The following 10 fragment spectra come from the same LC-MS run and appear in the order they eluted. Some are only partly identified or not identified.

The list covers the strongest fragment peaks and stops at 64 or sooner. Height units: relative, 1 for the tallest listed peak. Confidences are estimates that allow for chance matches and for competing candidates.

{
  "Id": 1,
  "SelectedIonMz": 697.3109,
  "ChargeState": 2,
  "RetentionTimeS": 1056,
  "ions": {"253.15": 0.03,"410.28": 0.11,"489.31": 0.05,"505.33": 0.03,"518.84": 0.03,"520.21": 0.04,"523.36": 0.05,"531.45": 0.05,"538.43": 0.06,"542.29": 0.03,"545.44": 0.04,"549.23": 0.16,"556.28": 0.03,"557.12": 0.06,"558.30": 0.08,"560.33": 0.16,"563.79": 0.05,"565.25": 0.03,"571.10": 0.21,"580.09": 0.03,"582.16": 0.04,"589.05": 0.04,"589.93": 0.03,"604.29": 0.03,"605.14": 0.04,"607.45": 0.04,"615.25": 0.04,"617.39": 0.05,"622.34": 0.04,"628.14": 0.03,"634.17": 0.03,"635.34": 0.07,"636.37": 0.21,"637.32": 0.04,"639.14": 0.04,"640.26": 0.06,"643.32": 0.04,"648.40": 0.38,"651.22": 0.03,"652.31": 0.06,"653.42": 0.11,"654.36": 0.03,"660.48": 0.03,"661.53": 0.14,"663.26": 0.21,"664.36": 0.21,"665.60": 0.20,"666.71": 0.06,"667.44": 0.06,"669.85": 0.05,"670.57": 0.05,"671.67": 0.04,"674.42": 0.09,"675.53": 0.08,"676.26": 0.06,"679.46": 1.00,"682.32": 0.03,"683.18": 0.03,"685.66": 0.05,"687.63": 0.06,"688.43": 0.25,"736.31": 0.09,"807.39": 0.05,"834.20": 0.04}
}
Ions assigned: nothing assigned
Best hit: no reliable match

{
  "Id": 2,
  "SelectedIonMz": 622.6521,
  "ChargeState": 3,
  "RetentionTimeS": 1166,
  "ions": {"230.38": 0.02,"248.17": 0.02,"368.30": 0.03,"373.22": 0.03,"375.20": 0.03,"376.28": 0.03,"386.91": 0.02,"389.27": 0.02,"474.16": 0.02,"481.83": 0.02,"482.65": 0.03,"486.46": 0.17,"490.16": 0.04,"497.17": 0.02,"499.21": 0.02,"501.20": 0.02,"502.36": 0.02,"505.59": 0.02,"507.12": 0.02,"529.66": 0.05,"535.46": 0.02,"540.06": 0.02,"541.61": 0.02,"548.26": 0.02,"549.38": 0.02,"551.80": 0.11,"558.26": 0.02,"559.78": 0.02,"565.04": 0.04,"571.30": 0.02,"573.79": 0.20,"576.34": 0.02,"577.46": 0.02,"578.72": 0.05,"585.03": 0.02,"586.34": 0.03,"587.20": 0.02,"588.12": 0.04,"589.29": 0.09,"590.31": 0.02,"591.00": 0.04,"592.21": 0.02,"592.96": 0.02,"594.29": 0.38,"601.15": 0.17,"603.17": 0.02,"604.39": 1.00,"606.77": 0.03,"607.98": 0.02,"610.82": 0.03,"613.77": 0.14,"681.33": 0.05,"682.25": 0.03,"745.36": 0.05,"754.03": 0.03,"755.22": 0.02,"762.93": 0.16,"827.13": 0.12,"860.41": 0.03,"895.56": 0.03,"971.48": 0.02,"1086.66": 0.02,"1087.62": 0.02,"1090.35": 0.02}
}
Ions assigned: nothing assigned
Best hit: unassigned

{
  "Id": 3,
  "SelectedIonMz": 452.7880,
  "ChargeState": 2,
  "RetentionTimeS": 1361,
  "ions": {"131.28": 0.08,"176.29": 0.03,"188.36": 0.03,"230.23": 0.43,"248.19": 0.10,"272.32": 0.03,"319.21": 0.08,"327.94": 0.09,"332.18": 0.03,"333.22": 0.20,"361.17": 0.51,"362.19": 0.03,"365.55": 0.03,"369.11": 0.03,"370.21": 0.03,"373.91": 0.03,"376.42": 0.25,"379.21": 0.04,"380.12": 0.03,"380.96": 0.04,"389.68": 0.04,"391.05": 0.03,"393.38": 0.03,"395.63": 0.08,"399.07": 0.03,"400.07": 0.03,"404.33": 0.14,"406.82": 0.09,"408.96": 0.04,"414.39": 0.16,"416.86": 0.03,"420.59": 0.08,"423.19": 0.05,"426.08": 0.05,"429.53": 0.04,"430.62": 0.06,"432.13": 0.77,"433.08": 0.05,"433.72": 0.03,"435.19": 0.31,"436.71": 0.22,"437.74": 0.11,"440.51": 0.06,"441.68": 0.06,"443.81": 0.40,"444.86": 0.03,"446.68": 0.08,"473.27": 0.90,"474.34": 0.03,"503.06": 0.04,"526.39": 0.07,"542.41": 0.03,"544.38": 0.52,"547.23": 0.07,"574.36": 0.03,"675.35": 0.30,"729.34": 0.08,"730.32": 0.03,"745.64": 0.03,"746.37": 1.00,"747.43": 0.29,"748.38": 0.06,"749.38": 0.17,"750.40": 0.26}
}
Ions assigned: nothing assigned
Best hit: unknown

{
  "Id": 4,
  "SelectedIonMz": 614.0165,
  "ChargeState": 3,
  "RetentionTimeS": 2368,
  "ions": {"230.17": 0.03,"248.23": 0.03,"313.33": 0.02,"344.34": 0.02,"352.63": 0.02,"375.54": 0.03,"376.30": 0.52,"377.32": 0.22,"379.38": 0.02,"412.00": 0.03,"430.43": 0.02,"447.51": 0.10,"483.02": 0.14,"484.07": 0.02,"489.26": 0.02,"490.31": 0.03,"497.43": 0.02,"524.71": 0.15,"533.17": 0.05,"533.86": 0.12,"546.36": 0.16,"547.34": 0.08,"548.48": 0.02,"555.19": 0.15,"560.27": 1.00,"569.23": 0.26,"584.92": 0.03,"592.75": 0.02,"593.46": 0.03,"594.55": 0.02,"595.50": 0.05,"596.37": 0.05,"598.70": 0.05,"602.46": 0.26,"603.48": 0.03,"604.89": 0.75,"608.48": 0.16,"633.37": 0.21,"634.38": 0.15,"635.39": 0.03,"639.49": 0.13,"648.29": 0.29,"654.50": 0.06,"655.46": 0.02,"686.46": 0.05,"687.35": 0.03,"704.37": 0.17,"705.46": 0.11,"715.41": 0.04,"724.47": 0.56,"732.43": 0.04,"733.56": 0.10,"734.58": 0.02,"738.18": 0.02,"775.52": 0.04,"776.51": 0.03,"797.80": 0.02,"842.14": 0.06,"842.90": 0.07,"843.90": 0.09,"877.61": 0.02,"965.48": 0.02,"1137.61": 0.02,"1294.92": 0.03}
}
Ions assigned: nothing assigned
Best hit: unassigned

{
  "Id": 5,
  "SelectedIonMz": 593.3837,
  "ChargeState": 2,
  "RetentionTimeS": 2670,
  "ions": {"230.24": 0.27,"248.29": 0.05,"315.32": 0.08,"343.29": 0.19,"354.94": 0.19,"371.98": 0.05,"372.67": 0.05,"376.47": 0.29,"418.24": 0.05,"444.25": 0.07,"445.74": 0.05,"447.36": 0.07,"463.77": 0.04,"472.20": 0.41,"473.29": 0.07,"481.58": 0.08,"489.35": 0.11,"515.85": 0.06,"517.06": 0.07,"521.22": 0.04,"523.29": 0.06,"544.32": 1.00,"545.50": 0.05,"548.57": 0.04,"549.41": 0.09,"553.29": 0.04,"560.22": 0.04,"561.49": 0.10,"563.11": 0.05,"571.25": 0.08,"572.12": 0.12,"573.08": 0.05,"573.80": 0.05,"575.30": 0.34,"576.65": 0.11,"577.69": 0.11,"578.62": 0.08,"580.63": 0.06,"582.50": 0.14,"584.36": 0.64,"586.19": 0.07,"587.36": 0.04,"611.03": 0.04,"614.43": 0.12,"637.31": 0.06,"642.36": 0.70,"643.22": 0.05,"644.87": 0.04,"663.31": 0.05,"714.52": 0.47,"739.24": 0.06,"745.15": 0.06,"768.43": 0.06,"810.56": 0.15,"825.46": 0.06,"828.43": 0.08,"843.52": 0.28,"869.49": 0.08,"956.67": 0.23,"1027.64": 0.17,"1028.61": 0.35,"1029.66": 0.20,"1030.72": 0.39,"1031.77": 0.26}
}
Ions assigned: y1 +K[+229.1629] at 376.47 | y3 +AP at 544.32 | y5 +GL at 714.52 | y6 +E at 843.52 | b1 +[+229.1629]-I at 343.29 | b2 +E at 472.20 | b4 +GL at 642.36 | b6 +AP at 810.56 | y6-H2O at 825.46 | a1 at 315.32 | a2 at 444.25 | a4 at 614.43 | precursor-H2O^2 at 584.36 | y3 iso1 at 545.50 | b4 iso1 at 643.22
Best hit: [+229.1629]-IEGLAPK[+229.1629] (55%)

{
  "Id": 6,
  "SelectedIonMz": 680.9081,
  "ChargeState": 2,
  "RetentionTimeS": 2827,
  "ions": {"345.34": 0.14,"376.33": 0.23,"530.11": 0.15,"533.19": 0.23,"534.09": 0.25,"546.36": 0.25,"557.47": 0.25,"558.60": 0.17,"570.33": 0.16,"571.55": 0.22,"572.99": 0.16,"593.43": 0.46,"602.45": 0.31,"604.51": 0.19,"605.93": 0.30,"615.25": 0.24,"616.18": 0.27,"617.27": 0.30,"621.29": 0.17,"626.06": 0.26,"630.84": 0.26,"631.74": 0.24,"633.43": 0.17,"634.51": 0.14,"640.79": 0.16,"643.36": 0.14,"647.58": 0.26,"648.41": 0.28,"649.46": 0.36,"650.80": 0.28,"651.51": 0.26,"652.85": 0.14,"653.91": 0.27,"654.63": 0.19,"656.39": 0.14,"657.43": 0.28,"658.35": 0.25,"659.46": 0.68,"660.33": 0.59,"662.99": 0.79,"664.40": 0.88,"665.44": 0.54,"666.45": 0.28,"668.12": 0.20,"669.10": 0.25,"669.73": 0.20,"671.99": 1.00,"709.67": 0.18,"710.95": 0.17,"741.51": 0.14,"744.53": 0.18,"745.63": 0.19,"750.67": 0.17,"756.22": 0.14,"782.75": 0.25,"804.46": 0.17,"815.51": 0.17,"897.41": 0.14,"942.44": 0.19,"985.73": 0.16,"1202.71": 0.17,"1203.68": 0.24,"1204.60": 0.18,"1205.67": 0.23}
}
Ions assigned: y1 +K[+229.1629] at 376.33 | y2 +K[+42.0106] at 546.36 | y3 +L at 659.46 | b1 +[+229.1629]-D at 345.34 | b5 at 815.51 | b6 +K[+42.0106] at 985.73 | y4-NH3 at 741.51 | precursor-H2O^2 at 671.99
Best hit: [+229.1629]-DEEVLK[+42.0106]K[+229.1629] (30%)

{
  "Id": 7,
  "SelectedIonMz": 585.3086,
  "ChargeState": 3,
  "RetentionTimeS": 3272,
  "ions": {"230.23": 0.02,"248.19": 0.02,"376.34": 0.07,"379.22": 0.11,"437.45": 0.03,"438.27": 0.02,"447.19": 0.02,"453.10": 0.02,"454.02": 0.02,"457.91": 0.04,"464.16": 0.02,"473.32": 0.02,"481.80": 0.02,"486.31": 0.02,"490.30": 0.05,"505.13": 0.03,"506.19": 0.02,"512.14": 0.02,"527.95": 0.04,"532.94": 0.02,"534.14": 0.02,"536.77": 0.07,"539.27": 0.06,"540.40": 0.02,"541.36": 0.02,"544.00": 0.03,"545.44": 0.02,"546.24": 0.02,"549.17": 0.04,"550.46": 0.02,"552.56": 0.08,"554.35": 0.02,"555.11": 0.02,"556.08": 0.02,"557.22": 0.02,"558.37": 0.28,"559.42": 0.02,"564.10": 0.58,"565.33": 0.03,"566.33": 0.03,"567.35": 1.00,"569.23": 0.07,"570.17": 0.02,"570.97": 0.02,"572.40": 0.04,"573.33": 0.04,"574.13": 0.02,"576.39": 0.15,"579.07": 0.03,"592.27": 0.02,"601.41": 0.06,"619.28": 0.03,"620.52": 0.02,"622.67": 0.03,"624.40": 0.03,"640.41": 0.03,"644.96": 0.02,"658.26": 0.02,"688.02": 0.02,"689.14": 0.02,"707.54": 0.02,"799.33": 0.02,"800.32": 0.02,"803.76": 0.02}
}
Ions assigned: nothing assigned
Best hit: no reliable match

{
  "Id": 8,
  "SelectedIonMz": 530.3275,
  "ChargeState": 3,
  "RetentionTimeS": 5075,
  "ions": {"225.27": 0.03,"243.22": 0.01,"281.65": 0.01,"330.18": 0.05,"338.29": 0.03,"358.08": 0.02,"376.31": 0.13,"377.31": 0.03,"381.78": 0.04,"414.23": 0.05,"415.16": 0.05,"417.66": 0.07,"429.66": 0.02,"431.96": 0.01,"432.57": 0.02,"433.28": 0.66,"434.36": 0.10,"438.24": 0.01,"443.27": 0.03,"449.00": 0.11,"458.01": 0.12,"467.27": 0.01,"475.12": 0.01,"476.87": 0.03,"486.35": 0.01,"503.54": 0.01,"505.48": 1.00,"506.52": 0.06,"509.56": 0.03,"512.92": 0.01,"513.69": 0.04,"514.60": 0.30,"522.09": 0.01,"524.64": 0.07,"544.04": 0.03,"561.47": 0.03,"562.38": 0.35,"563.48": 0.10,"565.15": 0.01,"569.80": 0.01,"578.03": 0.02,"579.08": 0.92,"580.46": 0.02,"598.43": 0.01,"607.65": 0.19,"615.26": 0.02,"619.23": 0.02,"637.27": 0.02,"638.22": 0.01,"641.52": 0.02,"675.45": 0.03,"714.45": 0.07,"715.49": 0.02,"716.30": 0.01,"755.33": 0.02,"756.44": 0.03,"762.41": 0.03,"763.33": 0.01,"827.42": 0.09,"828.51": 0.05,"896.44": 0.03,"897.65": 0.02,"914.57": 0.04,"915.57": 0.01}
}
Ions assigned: nothing assigned
Best hit: not identified

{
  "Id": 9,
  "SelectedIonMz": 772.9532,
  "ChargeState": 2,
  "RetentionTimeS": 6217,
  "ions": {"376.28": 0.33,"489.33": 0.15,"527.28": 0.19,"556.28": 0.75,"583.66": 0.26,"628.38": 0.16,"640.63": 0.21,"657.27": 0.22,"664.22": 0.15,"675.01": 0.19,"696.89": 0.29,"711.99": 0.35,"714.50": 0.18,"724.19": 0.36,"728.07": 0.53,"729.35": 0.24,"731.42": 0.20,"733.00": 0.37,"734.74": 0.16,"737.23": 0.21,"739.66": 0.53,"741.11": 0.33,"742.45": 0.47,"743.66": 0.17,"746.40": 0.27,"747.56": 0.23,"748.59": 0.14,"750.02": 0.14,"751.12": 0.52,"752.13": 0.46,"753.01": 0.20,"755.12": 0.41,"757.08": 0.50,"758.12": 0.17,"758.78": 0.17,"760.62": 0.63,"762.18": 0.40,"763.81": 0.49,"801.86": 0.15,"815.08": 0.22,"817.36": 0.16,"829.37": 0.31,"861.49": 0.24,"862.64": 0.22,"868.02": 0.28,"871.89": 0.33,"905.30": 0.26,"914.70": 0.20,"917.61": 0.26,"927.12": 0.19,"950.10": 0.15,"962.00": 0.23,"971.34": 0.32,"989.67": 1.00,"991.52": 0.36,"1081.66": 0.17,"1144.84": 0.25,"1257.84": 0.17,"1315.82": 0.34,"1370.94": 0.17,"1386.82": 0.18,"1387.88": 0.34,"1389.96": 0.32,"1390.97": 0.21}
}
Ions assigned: nothing assigned
Best hit: no peptide assigned

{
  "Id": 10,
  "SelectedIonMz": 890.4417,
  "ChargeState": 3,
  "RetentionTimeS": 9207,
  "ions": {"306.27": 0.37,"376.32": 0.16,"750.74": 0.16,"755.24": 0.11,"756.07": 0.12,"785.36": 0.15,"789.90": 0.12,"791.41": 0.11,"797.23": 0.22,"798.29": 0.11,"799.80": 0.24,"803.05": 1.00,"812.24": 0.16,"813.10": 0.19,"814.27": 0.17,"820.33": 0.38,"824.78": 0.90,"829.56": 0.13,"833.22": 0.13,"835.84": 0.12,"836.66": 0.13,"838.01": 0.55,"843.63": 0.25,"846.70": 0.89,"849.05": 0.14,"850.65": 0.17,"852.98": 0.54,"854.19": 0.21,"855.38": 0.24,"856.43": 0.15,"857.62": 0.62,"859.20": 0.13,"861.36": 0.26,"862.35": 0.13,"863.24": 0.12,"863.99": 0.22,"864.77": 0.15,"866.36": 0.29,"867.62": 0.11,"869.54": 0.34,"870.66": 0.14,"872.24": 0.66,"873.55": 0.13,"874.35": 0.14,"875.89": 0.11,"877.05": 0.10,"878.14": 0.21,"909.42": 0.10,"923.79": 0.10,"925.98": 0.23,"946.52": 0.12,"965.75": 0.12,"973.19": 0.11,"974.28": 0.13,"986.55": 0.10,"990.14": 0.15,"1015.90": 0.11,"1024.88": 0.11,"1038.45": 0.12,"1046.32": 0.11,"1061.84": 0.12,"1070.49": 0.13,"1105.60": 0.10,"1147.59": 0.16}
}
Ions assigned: nothing assigned
Best hit: not identified

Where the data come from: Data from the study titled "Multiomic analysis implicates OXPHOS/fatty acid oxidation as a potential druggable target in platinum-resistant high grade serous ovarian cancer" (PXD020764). The sample is from Homo sapiens. Sample details: material: cells; health: high grade serous ovarian cancer; extract: acetyl-lysine peptide enrichment (acetylome); multiplexed conditions: cell line pairs (platinum-sensitive and resistant), carboplatin 8 h, 24 h or vehicle, plus bridge channel. Protease: trypsin. The fragmentation method was CID, and the measurements were made on Orbitrap Fusion. MS2 resolution: low (0.5 m/z tolerance).